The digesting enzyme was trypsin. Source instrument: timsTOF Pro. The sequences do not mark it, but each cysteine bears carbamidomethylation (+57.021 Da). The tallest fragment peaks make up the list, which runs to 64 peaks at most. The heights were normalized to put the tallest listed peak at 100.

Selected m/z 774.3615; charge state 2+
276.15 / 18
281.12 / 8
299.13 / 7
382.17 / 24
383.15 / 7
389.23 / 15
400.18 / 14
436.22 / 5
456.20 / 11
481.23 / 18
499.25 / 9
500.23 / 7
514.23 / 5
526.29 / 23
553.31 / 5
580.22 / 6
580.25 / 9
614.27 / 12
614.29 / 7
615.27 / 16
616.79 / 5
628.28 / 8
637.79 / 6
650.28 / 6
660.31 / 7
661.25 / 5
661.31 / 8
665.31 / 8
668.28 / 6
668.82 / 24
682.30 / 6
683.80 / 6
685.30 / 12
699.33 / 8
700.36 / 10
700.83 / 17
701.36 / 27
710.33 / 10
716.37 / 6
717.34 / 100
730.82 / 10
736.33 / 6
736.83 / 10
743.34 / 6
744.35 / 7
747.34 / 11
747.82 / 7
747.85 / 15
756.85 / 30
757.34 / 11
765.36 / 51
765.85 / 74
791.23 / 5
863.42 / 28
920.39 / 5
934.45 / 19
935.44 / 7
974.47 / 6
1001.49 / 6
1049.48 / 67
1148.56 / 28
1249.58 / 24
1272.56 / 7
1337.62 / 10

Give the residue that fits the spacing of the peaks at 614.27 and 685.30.
With a residue mass of 71.04, alanine (A) matches the gap of 71.03.

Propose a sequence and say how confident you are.
NPSTVDAYSSHLKE
Reliability: confident

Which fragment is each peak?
{"276.15": "y2+", "281.12": "b3-H2O+", "299.13": "b3+", "382.17": "b4-H2O+", "383.15": "b4-NH3+", "389.23": "y3+", "400.18": "b4+", "481.23": "b5-H2O+", "499.25": "b5+", "500.23": "internal PSTVD", "526.29": "y4+", "580.25": "b11++", "614.27": "b6+", "616.79": "y11-NH3++", "628.28": "b12-NH3++", "660.31": "y12-NH3++", "668.28": "b7-NH3+", "668.82": "y12++", "685.30": "b7+", "700.36": "y6+", "700.83": "b13++", "717.34": "y13++", "765.36": "prec-H2O++", "765.85": "prec-NH3++", "863.42": "y7+", "934.45": "y8+", "1049.48": "y9+", "1148.56": "y10+", "1249.58": "y11+", "1272.56": "b12+"}

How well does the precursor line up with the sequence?
m/z calculated: 774.3705. Resulting error: -11.6 ppm.

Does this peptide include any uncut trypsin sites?
Yes: after K13 (1 in all).

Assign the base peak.
That peak, m/z 717.34, is y13++: the last 13 residues (PSTVDAYSSHLKE), charge 2+.